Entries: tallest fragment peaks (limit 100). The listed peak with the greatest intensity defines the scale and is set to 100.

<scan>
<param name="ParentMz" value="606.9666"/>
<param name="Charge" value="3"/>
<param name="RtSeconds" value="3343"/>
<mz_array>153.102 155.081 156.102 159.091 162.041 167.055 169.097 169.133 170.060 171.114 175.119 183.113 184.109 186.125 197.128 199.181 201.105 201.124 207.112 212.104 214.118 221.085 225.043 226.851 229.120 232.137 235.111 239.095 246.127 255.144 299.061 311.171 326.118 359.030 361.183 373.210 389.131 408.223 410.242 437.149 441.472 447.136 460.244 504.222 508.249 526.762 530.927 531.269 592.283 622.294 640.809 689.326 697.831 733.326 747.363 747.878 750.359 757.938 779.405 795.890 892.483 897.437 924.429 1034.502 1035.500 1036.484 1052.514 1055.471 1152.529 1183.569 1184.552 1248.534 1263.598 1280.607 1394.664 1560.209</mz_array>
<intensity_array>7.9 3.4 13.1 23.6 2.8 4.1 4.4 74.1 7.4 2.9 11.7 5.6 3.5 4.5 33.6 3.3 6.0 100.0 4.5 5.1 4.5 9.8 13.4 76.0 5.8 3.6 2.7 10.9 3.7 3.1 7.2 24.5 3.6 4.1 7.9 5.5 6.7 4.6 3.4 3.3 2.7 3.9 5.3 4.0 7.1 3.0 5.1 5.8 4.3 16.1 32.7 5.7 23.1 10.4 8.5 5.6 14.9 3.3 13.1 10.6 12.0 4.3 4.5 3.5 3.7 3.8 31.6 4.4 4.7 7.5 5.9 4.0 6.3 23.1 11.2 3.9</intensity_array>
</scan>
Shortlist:
* DIPVNPMC[+57.0215]IYRSPEK	high, 99%
Modified residues: carbamidomethylation on C8 | Monoisotopic mass: 1817.8804 Da | Bond coverage: 10 of 14 | Measured neutral mass: 1817.878 Da | Order not fixed by the main ion series: D1-I2, Y10-R11, P13-K15
Fragment matches:
201.124,a2+
229.120,b2+
311.171,int PVN
373.210,y3+
389.131,int PMC[+57.0215]
408.223,int PVNP
460.244,y4+
526.762,y8++
530.927,y13+++
592.283,y9++
640.809,y10++
689.326,y11-NH3++
697.831,y11++
747.363,y12++
750.359,b7-NH3+
779.405,y6+
795.890,y13++
892.483,y7+
1034.502,y8-H2O+
1035.500,y8-NH3+
1052.514,y8+
1183.569,y9+
1263.598,y10-NH3+
1280.607,y10+
1394.664,y11+

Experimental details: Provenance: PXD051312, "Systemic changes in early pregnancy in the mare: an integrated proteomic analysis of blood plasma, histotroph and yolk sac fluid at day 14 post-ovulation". Source organism: Equus caballus. The protease here was trypsin. For these spectra the fragmentation method was HCD.